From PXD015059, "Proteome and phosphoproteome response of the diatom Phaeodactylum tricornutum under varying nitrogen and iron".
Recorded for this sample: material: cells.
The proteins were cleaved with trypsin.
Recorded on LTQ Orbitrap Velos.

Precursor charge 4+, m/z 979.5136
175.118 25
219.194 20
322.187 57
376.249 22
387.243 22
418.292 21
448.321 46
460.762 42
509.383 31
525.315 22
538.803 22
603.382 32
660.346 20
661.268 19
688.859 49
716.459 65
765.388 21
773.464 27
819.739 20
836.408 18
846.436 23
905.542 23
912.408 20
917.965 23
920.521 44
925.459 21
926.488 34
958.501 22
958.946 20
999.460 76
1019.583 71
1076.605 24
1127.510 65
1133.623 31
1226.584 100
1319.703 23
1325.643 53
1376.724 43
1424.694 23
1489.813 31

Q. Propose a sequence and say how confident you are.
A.
- [+304.2054]-AGGILGM[+15.9949]VGGGEGIFNTTLTGPGLVVVQSM[+15.9949]NETVFR (confident)

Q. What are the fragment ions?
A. 175.118 -> y1, 322.187 -> y2, 765.388 -> y6, 912.408 -> y7, 999.460 -> y8, 1127.510 -> y9, 1226.584 -> y10, 1325.643 -> y11, 1424.694 -> y12, 846.436 -> y15++, 925.459 -> y17++, 376.249 -> b1, 603.382 -> b4, 716.459 -> b5, 920.521 -> b7, 1019.583 -> b8, 1076.605 -> b9, 1133.623 -> b10, 1319.703 -> b12, 1376.724 -> b13, 1489.813 -> b14

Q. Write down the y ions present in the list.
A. y1, y2, y6, y7, y8, y9, y10, y11, y12, y15 and y17.